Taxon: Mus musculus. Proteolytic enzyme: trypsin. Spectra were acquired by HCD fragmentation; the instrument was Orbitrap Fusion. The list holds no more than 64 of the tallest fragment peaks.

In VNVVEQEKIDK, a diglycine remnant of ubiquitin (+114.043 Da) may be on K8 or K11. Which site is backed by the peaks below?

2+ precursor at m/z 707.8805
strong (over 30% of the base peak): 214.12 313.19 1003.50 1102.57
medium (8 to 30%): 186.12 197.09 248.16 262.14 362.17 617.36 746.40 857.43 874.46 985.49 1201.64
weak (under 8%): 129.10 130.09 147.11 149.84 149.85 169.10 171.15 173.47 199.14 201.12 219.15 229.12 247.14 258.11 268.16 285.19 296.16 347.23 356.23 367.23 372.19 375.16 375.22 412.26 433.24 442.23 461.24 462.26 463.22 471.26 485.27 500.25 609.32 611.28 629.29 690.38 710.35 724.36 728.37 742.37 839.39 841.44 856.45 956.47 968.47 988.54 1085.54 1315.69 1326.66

It is on K8, making the peptide VNVVEQEK[+114.0429]IDK. The site that agrees with y1 at 147.11, y2 at 262.14 and y3 at 375.22 is K8 and not K11.

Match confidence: 0.99
Fragment assignments:
214.12 b2
1102.57 y8
1003.50 y7
313.19 b3
1201.64 y9
874.46 y6
186.12 a2
985.49 y7-H2O
617.36 y4
746.40 y5
857.43 y6-NH3
197.09 b2-NH3
262.14 y2
171.15 int VV-CO
375.22 y3
147.11 y1
199.14 int VV
1315.69 y10
856.45 y6-H2O
129.10 y1-H2O
485.27 int EK[+114.0429]I
1085.54 y8-NH3
412.26 b4
629.29 int EQEK[+114.0429]
372.19 int EK[+114.0429]
201.12 int VE-CO
296.16 b3-NH3
258.11 int EQ
500.25 int QEK[+114.0429]
442.23 int NVVE
285.19 a3
130.09 y1-NH3
356.23 int K[+114.0429]I
471.26 int K[+114.0429]ID
229.12 int VE